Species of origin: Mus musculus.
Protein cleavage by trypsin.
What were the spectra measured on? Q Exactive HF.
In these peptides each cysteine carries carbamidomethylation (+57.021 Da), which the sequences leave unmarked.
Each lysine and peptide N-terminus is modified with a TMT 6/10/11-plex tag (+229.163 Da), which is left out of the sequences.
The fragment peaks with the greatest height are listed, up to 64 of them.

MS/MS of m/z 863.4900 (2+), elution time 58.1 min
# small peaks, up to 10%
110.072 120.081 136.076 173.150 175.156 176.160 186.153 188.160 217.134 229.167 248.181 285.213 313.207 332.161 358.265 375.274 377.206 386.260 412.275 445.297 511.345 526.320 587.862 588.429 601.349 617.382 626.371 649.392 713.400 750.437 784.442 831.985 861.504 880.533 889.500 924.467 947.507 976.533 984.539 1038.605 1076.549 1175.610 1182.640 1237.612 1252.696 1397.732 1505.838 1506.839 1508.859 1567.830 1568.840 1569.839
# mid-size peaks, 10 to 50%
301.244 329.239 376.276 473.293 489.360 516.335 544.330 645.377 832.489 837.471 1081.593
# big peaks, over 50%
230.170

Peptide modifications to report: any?
No, none.

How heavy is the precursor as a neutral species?
By the relation M = (m/z − 1.00728) × 2, M is 1724.965 Da.

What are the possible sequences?
#1 VGSATPFSTCLK (prob. 0.99)

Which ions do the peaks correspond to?
120.081 F immonium, 230.170 intact tag, 301.244 a1, 329.239 b1, 332.161 PFS internal, 358.265 a2, 376.276 y1, 386.260 b2, 445.297 a3, 473.293 b3, 489.360 y2, 516.335 a4, 526.320 b4-H2O, 544.330 b4, 617.382 a5, 645.377 b5, 649.392 y3, 750.437 y4, 837.471 y5, 861.504 a7, 889.500 b7, 976.533 b8, 984.539 y6, 1081.593 y7, 1182.640 y8, 1237.612 b10, 1397.732 y11
Likely also present: M(ox)VVDSAYEVIK, charge 2, m/z 864.49; its peaks: 588.429 y3, 880.533 y5, 1038.605 y7, 1252.696 y9